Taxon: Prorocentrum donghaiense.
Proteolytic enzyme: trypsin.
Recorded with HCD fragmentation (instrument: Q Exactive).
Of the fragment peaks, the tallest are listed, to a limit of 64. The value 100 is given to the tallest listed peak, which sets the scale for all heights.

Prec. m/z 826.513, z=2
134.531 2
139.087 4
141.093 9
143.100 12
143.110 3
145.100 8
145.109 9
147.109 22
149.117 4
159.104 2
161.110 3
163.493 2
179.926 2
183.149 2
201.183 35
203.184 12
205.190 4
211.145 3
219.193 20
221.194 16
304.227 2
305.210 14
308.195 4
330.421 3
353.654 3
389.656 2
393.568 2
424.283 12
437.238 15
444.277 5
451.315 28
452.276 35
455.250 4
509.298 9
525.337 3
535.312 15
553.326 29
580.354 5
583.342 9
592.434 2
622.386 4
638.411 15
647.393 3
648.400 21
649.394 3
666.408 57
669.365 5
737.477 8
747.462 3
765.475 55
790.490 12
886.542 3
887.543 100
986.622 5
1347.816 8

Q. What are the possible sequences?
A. [+304.2054]-FTLVPPLEK[+304.2054], probability 0.99

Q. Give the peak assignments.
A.
- cleaved tag, 305.210
- PPL internal, 308.195
- a1, 424.283
- PPLE internal, 437.238
- y5²⁺, 444.277
- y1, 451.315
- b1, 452.276
- a2, 525.337
- b2-H2O, 535.312
- b2, 553.326
- y2, 580.354
- a3, 638.411
- b3-H2O, 648.400
- b3, 666.408
- a4, 737.477
- b4-H2O, 747.462
- b4, 765.475
- y4, 790.490
- y5, 887.543
- y6, 986.622

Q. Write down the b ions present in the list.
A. b1, b2, b3 and b4.